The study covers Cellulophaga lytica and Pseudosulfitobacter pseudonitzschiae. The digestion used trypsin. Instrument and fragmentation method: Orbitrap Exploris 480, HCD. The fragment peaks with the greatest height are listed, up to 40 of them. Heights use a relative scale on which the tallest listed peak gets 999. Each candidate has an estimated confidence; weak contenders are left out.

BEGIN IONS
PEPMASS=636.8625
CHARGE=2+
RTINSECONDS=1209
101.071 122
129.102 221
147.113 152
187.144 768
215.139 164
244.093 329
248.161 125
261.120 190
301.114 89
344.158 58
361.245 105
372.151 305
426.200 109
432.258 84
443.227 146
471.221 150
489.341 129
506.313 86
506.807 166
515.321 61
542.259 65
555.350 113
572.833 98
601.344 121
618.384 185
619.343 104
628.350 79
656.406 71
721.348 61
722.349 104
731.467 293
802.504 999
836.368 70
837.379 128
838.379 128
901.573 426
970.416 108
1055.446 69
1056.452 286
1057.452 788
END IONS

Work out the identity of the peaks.
y1 = 147.113 | y2 = 248.161 | y3 = 361.245 | y4 = 489.341 | y5 = 618.384 | y6 = 731.467 | y7 = 802.504 | y8 = 901.573 | y9++ = 515.321 | y10++ = 572.833 | y11++ = 601.344 | b3 = 244.093 | b4 = 372.151 | b5 = 471.221 | b6 = 542.259 | y1-H2O = 129.102 | y9-H2O++ = 506.313 | y9-NH3++ = 506.807 | a2 = 101.071 | a4 = 344.158 | a5 = 443.227 | precursor-NH3++ = 628.350 | int LT-CO = 187.144 | int LT = 215.139 | int GDQ = 301.114

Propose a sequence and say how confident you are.
1. AGDQVALEKLTK | 0.99